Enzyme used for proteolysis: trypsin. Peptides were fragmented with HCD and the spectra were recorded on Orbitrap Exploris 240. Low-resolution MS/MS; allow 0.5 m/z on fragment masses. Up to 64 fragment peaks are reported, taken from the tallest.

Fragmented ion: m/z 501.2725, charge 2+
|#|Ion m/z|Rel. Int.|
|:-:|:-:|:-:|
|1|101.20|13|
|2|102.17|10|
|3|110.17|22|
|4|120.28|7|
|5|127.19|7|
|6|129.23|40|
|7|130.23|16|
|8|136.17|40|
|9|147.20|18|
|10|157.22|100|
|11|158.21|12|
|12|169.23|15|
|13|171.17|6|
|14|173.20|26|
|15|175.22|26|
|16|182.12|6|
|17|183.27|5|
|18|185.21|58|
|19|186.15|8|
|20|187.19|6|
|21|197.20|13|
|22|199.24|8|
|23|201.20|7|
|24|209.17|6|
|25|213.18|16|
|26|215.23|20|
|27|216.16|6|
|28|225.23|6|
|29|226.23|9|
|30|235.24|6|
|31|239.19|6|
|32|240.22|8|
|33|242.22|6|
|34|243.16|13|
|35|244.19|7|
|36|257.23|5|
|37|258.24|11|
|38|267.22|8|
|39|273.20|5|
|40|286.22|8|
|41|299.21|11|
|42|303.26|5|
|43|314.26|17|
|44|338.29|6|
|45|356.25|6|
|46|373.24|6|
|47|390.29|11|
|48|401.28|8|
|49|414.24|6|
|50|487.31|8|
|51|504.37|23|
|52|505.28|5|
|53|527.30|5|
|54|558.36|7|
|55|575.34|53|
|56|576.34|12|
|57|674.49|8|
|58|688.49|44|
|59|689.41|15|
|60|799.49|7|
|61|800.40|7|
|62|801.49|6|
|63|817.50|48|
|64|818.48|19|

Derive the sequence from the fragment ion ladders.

Taking the precursor at m/z 501.2725 with its charge of 2+, we get a neutral mass of 1000.530 Da.

y fragments, read from the C-terminus, starting with one water and one proton (19.018):
y1 175.22: +156.20 = R
y2 303.26: +128.04 = K/Q
y3 390.29: +87.03 = S
y4 504.37: +114.08 = N
y5 575.34: +70.97 = A
y6 688.49: +113.15 = L/I
y7 817.50: +129.01 = E
Last y ion to whole peptide (MH+): 184.04 = a gap that fits A + L/I, or P + S (order open)

For the b series, read from the N-terminus and start from a proton (1.007):
b2 185.21: +184.20 = a gap that fits A + L/I, or P + S (order open)
b3 314.26: +129.05 = E

That gives <184.20>ELANS(K/Q)R; these steps do not settle the rest. Read L as L or I.

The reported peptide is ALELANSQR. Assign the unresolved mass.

The gap of 184.20 is AL, calculated 184.121.
Whole peptide: calculated 1000.530 Da, measured 1000.530.

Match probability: 0.99
Assigned peaks:
* 175.22 = y1+
* 303.26 = y2+
* 390.29 = y3+
* 504.37 = y4+
* 575.34 = y5+
* 688.49 = y6+
* 817.50 = y7+
* 185.21 = b2+
* 314.26 = b3+
* 373.24 = y3-NH3+
* 487.31 = y4-NH3+
* 558.36 = y5-NH3+
* 157.22 = a2+
* 505.28 = y4+ M+1
* 576.34 = y5+ M+1
* 689.41 = y6+ M+1
* 818.48 = y7+ M+1